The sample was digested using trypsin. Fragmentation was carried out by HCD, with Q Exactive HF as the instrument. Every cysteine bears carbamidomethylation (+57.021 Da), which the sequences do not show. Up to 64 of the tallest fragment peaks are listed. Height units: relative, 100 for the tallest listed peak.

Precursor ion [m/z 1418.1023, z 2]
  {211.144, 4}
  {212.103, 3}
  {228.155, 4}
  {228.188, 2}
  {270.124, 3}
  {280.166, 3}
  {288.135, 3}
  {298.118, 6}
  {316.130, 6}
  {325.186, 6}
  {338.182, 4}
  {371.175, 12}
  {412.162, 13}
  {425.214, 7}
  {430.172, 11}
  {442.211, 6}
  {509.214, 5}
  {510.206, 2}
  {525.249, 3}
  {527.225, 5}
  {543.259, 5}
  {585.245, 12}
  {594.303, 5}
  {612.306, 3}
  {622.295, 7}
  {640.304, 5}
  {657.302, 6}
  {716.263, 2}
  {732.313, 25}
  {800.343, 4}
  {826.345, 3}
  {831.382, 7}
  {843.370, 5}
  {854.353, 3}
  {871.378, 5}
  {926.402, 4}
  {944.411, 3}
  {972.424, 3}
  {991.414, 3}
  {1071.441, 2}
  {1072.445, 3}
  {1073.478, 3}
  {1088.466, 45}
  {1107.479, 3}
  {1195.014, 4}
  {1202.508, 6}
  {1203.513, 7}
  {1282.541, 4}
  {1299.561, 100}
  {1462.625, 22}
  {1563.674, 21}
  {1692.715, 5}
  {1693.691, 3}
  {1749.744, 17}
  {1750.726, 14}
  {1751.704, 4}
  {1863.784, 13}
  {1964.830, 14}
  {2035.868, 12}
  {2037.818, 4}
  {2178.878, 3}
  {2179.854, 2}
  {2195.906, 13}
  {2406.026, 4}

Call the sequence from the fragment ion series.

The precursor m/z of 1418.1023 at charge 2+ translates to a neutral mass of 2834.190 Da.

We read the y series from the C-terminus, starting from water plus a proton (19.018):
y2 338.182: +319.164 = a gap, perhaps R + Y
y3 425.214: +87.032 = S
y4 585.245: +160.031 = C(+57.02)
y5 732.313: +147.068 = F
y6 831.382: +99.069 = V
y7 991.414: +160.032 = C(+57.02)
y8 1088.466: +97.052 = P
y9 1202.508: +114.042 = N
y10 1299.561: +97.053 = P
y11 1462.625: +163.064 = Y
y12 1563.674: +101.049 = T
y13 1692.715: +129.041 = E
y14 1749.744: +57.029 = G
y15 1863.784: +114.040 = N
y16 1964.830: +101.046 = T
y17 2035.868: +71.038 = A
y18 2195.906: +160.038 = C(+57.02)
y20 2406.026: +210.120 = a gap, perhaps L/I + P
Delta (MH+ - last y): 429.17 = an unresolved gap

b ions: N-terminus first, starting mass one proton (1.007):
b2 316.130: +315.123 = a gap, perhaps E + W
b3 430.172: +114.042 = N
b4 527.225: +97.053 = P
b5 640.304: +113.079 = L/I
b6 800.343: +160.039 = C(+57.02)
b7 871.378: +71.035 = A
b8 972.424: +101.046 = T

These steps get as far as (315.123 Da)NPLCATNGETYPNPCVFCS(319.164 Da), leaving the gaps open. Leu and Ile weigh the same, so both are written L.

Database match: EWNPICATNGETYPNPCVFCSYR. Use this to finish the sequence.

- EW: calculated 315.122, observed 315.123
- YR: calculated 319.164, observed 319.164
Total: 2834.189 Da calculated, 2834.190 Da from the precursor.

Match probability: 99%
Annotation: 338.182 -> y_2, 425.214 -> y_3, 585.245 -> y_4, 732.313 -> y_5, 831.382 -> y_6, 991.414 -> y_7, 1088.466 -> y_8, 1202.508 -> y_9, 1299.561 -> y_10, 1462.625 -> y_11, 1563.674 -> y_12, 1692.715 -> y_13, 1749.744 -> y_14, 1863.784 -> y_15, 1964.830 -> y_16, 2035.868 -> y_17, 2195.906 -> y_18, 2406.026 -> y_20, 1203.513 -> y_20++, 316.130 -> b_2, 430.172 -> b_3, 527.225 -> b_4, 640.304 -> b_5, 800.343 -> b_6, 871.378 -> b_7, 972.424 -> b_8, 1071.441 -> y_8-NH3, 1282.541 -> y_10-NH3, 2178.878 -> y_18-NH3, 1195.014 -> y_20-NH3++, 298.118 -> b_2-H2O, 412.162 -> b_3-H2O, 509.214 -> b_4-H2O, 622.295 -> b_5-H2O, 854.353 -> b_7-NH3, 288.135 -> a_2, 211.144 -> internal PI, 212.103 -> internal NP, 325.186 -> internal NPI, 371.175 -> internal PIC, 442.211 -> internal PICA, 543.259 -> internal PICAT, 657.302 -> internal PICATN, 1072.445 -> y_8-NH3 isotope